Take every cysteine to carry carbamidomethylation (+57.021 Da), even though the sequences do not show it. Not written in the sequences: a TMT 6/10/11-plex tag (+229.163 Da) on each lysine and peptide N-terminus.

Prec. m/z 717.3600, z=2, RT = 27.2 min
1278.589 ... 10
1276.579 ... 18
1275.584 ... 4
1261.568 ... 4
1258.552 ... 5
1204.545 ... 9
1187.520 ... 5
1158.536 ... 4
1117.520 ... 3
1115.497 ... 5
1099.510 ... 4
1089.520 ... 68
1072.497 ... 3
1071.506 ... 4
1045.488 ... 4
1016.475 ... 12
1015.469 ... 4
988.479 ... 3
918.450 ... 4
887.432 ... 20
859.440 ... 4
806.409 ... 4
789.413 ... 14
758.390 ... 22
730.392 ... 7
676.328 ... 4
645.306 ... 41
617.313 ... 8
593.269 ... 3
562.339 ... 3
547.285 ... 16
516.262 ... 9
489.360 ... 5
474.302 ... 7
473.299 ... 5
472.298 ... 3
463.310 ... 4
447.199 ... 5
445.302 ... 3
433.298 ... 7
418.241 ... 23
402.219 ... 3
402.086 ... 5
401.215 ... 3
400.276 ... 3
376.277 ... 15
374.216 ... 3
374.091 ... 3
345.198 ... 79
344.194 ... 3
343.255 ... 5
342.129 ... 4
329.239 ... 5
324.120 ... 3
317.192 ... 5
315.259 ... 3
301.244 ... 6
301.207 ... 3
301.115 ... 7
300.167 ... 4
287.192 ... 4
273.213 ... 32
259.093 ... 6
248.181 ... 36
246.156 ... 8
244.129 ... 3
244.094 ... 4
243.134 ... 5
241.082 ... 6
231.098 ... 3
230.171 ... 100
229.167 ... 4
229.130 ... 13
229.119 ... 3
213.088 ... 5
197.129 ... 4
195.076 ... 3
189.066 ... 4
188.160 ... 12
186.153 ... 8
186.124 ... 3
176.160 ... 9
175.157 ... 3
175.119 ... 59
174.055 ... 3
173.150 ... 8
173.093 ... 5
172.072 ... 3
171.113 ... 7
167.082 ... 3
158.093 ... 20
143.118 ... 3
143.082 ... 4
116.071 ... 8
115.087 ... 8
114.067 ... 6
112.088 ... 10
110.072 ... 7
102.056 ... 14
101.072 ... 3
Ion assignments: 175.12 y1, 246.16 y2, 317.19 y3, 418.24 y4, 547.29 y5, 676.33 y6, 789.41 y7, 918.45 y8, 1089.52 y10, 345.20 b1, 402.22 b2, 516.26 b3, 645.31 b4, 758.39 b5, 887.43 b6, 1016.48 b7, 1117.52 b8, 158.09 y1-NH3, 229.13 y2-NH3, 300.17 y3-NH3, 401.22 y4-NH3, 1015.47 y9-NH3, 1071.51 y10-H2O, 1072.50 y10-NH3, 1099.51 b8-H2O, 617.31 a4, 730.39 a5, 859.44 a6, 988.48 a7, 115.09 internal AA-CO, 143.08 internal AA, 172.07 internal GN, 173.09 internal TA, 213.09 internal ET-H2O, 231.10 internal ET, 241.08 internal EE-H2O, 243.13 internal EL, 244.09 internal NE, 244.13 internal TAA, 259.09 internal EE, 301.12 internal GNE, 102.06 imm(E), 112.09 imm(R-NH3), 230.17 cleaved tag
Sequence: DGNELEETAAR
Certainty: 99%
Mods: only the fixed ones; Calculated mass: 1432.6997 Da; Backbone bonds with an ion: 10 of 10; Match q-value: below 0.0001; Protein: Titin (Ttn, A2ASS6); Protein's organism: Mus musculus; Observed mass: 1432.705 Da

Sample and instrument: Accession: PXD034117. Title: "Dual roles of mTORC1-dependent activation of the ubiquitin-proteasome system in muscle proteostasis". Sample origin: Mus musculus. Sample conditions: material: skeletal muscle. Digest: trypsin. Mass spectrometer: Q Exactive HF.